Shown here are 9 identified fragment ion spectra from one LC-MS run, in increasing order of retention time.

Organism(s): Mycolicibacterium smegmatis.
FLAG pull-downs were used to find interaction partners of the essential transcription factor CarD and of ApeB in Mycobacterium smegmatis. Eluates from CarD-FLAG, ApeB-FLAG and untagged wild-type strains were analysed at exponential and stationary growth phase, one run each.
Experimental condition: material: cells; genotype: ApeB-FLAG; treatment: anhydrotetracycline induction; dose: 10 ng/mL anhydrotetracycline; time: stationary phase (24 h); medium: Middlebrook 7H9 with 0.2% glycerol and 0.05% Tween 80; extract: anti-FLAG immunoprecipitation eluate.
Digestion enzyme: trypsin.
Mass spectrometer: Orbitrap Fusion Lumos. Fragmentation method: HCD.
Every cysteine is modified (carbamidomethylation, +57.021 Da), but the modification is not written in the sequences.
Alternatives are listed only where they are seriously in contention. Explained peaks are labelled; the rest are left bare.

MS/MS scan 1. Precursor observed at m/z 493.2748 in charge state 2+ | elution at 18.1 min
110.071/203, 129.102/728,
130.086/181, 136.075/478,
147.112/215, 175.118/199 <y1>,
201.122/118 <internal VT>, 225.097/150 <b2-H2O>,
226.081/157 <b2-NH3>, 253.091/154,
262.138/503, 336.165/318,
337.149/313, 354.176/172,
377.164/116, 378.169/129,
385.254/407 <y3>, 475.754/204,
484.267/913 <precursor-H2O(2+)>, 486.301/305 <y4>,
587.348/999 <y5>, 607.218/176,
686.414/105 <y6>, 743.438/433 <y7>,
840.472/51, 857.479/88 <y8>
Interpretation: QNGVTTPLR [very high, 99%]
Modified residues: none; Calculated monoisotopic mass: 984.5352 Da; Explained intensity: 50%; Backbone bonds with an ion: 7 of 8; Neutral mass: 984.535 Da

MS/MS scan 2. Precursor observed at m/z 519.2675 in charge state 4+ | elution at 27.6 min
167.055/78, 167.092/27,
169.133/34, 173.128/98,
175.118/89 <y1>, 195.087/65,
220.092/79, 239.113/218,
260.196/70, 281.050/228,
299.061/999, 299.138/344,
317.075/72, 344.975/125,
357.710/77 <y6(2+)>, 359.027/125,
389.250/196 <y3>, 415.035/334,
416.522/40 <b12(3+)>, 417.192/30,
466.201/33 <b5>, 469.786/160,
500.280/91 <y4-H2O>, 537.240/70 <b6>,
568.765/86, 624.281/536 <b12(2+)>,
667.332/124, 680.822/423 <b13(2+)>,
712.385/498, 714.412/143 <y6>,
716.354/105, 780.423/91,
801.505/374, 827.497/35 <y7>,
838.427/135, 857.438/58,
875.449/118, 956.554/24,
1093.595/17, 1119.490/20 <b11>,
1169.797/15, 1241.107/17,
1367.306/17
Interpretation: AAGHEAVCVSHQLPVETLR [high, 90%]
Modified residues: only the fixed ones; Calculated monoisotopic mass: 2073.0426 Da; Explained intensity: 27%; Backbone bonds with an ion: 7 of 18; Neutral mass: 2073.041 Da

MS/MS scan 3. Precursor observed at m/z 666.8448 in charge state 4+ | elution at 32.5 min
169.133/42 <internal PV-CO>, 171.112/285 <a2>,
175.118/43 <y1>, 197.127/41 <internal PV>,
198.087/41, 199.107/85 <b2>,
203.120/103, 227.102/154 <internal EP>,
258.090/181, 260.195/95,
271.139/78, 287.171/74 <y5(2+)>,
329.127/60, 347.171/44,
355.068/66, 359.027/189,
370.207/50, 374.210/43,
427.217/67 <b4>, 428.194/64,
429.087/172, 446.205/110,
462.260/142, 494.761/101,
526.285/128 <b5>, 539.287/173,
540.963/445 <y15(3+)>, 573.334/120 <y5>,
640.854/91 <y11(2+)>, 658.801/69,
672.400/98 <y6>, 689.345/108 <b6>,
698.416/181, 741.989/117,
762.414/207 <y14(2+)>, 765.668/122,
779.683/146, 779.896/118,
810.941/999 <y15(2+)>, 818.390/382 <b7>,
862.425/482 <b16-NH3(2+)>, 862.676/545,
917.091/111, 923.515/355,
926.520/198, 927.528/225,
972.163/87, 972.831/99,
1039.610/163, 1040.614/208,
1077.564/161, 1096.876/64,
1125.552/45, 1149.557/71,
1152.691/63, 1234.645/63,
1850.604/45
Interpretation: TPVEVYEPEPGSVTVRHDVPVTTR [high, 90%]
Modified residues: none; Calculated monoisotopic mass: 2663.3555 Da; Explained intensity: 44%; Backbone bonds with an ion: 11 of 23; Neutral mass: 2663.350 Da
Further peaks fit a co-eluting peptide: VAGSMVASGDMAHATHPNYPERHEPGHLIEVNAGPVLK, charge 6, m/z 665.67; its peaks: 260.195 y2; 446.205 b5; 698.416 y7; 926.520 y9; 1039.610 y10; 1152.691 y11

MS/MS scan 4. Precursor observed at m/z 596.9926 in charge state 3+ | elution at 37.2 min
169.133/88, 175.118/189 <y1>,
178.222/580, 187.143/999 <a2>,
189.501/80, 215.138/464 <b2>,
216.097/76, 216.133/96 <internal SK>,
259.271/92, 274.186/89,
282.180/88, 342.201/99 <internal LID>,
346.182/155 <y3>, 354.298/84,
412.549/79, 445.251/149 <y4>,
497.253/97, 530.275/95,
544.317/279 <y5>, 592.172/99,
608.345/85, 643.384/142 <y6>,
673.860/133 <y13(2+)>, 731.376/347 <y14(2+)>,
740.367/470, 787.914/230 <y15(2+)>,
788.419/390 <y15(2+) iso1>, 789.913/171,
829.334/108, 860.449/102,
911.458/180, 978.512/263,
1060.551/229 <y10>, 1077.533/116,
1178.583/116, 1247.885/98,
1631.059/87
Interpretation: TLIDASKSAQMVVVGNR [very high, 99%]
Modified residues: none; Calculated monoisotopic mass: 1787.9564 Da; Explained intensity: 54%; Backbone bonds with an ion: 9 of 16; Neutral mass: 1787.956 Da

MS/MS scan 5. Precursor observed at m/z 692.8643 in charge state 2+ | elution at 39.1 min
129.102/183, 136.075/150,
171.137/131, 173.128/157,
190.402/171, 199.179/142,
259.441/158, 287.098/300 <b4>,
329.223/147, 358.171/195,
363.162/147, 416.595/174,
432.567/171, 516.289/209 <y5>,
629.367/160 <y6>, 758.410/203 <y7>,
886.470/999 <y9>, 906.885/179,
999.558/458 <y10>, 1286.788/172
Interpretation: GGGDVLGAEIAAAQR [high, 90%]
Modified residues: none; Calculated monoisotopic mass: 1383.7106 Da; Explained intensity: 51%; Backbone bonds with an ion: 6 of 14; Neutral mass: 1383.714 Da

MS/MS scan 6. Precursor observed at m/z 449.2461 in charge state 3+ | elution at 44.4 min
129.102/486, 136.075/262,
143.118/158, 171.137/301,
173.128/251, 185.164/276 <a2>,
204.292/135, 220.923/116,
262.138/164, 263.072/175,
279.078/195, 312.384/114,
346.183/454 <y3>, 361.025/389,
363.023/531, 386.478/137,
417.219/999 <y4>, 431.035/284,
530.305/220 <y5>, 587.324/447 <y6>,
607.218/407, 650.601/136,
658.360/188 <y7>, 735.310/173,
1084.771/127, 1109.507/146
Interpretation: VIGLSSMAGIAGNR [high, 90%]
Modified residues: none; Calculated monoisotopic mass: 1344.7184 Da; Explained intensity: 36%; Backbone bonds with an ion: 5 of 13; Neutral mass: 1344.716 Da

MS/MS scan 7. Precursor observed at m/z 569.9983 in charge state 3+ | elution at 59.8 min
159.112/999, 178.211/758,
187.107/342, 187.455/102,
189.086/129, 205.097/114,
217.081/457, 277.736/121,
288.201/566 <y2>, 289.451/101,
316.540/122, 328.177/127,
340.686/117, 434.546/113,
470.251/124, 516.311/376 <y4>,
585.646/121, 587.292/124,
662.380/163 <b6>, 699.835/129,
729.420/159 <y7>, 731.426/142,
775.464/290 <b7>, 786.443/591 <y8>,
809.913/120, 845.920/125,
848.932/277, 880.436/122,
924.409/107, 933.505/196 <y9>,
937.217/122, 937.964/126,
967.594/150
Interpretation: KLTTFALFGGGVIDLR [high, 90%]
Modified residues: none; Calculated monoisotopic mass: 1706.9719 Da; Explained intensity: 30%; Backbone bonds with an ion: 6 of 15; Neutral mass: 1706.973 Da

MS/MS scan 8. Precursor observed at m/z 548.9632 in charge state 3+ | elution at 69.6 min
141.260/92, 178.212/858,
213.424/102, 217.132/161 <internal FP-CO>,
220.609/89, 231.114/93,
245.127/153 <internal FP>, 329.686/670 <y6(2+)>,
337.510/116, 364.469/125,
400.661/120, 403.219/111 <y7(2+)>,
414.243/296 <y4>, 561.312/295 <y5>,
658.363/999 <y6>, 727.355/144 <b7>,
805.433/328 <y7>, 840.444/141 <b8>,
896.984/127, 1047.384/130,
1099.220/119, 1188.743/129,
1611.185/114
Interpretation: DAQTPTLLFPFAAPR [high, 90%]
Modified residues: none; Calculated monoisotopic mass: 1643.8671 Da; Explained intensity: 60%; Backbone bonds with an ion: 5 of 14; Neutral mass: 1643.868 Da

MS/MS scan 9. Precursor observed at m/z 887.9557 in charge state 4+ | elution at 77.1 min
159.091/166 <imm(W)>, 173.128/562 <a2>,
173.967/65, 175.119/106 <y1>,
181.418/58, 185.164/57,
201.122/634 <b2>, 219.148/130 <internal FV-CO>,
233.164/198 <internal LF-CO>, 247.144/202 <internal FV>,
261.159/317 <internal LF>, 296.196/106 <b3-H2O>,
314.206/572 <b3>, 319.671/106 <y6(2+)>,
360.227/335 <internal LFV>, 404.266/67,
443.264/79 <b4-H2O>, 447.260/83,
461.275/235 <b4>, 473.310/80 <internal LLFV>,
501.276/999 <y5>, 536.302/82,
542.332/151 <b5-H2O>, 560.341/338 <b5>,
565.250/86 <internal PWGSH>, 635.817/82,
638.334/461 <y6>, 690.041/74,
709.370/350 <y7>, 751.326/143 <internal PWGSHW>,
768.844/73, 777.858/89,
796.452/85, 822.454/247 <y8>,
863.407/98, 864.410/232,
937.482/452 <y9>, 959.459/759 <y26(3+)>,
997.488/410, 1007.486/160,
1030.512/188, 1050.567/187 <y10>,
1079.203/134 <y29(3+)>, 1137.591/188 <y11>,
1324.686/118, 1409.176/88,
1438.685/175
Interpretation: SLLFVIPWGSHWIVGTTDTDWSLDLAHPAASR [high, 90%]
Modified residues: none; Calculated monoisotopic mass: 3547.7888 Da; Explained intensity: 78%; Backbone bonds with an ion: 13 of 31; Neutral mass: 3547.794 Da